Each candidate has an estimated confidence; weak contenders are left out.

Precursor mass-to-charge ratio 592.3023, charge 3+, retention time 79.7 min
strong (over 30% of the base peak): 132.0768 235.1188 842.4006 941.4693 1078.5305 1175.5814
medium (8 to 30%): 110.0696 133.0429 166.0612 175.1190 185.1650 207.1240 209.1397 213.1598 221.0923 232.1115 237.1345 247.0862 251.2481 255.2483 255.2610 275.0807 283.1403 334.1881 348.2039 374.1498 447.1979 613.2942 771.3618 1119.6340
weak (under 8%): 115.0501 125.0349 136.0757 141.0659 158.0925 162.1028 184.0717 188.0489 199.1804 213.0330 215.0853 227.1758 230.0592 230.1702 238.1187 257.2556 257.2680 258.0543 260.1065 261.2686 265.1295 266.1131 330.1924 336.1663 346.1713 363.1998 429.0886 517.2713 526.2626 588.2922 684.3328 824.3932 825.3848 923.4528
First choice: NC[+57.0215]VILPHVASASYSTR - 99%
PTMs: carbamidomethylation on C2
Monoisotopic mass: 1773.8832 Da
Error: +1.1 ppm
Backbone bonds with an ion: 12 of 15
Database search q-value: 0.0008
Species: Cyprinodon variegatus
Precursor neutral mass: 1773.885 Da
Order not fixed by the main ion series: N1-C2, S14-T15
Ions assigned: {"175.1190": "y1", "363.1998": "y3", "526.2626": "y4", "613.2942": "y5", "684.3328": "y6", "771.3618": "y7", "842.4006": "y8", "941.4693": "y9", "1078.5305": "y10", "1175.5814": "y11", "588.2922": "y11^2", "275.0807": "b2", "374.1498": "b3", "158.0925": "y1-17", "346.1713": "y3-17", "824.3932": "y8-18", "923.4528": "y9-18", "258.0543": "b2-17", "247.0862": "a2", "185.1650": "internal VI-28", "199.1804": "internal IL-28", "207.1240": "internal PH-28", "209.1397": "internal HV-28", "213.1598": "internal VI", "227.1758": "internal IL", "232.1115": "internal C[+57.0215]V-28", "235.1188": "internal PH", "237.1345": "internal HV", "260.1065": "internal C[+57.0215]V", "334.1881": "internal PHV", "348.2039": "internal LPH", "110.0696": "imm(H)", "133.0429": "imm(C(cam))", "136.0757": "imm(Y)"}

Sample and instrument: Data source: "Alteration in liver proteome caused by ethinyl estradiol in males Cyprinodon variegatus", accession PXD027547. organism=Cyprinodon variegatus. Digest: trypsin. What were the spectra measured on? LTQ Orbitrap Elite.